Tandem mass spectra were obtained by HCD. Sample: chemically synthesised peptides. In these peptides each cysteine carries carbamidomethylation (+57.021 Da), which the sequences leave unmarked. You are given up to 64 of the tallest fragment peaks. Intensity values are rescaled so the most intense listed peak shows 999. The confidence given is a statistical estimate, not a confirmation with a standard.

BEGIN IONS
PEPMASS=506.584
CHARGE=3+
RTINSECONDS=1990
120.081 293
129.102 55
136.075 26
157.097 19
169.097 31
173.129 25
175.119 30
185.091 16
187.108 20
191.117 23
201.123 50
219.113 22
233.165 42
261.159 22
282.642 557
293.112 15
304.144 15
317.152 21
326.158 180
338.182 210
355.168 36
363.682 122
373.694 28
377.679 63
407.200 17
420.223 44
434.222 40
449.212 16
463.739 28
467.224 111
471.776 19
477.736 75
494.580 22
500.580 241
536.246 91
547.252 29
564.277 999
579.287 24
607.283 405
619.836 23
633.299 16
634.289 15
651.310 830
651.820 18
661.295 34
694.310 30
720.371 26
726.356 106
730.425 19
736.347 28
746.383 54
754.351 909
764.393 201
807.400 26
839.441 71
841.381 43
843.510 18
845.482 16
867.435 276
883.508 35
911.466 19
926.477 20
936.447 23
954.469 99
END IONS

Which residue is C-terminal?
Arginine [R].

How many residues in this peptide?
It contains 12 residues.

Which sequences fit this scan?
SRYEAFLSPEYR
Confidence: almost certain, 99%

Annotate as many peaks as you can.
175.119 -> y1; 338.182 -> y2; 467.224 -> y3; 564.277 -> y4; 282.642 -> y4²⁺; 651.310 -> y5; 326.158 -> y5²⁺; 764.393 -> y6; 911.466 -> y7; 407.200 -> b3; 536.246 -> b4; 607.283 -> b5; 304.144 -> b5²⁺; 754.351 -> b6; 377.679 -> b6²⁺; 867.435 -> b7; 434.222 -> b7²⁺; 954.469 -> b8; 477.736 -> b8²⁺; 449.212 -> y3-H2O; 547.252 -> y4-NH3; 633.299 -> y5-H2O; 634.289 -> y5-NH3; 317.152 -> y5-H2O²⁺; 746.383 -> y6-H2O; 373.694 -> y6-H2O²⁺; 736.347 -> b6-H2O; 579.287 -> a5; 726.356 -> a6; 839.441 -> a7; 926.477 -> a8; 500.580 -> parent-H2O³⁺; 157.097 -> internal SP-CO; 173.129 -> internal LS-CO; 185.091 -> internal SP; 191.117 -> internal AF-CO; 201.123 -> internal LS; 219.113 -> internal AF; 233.165 -> internal FL-CO; 261.159 -> internal FL; 293.112 -> internal YE; 120.081 -> imm(F); 136.075 -> imm(Y)

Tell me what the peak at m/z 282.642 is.
It is y4²⁺ at m/z 282.642: the last 4 residues (PEYR), charge 2+.

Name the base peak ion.
Assignment for m/z 564.277: y4, i.e. the last 4 residues (PEYR), charge 1+.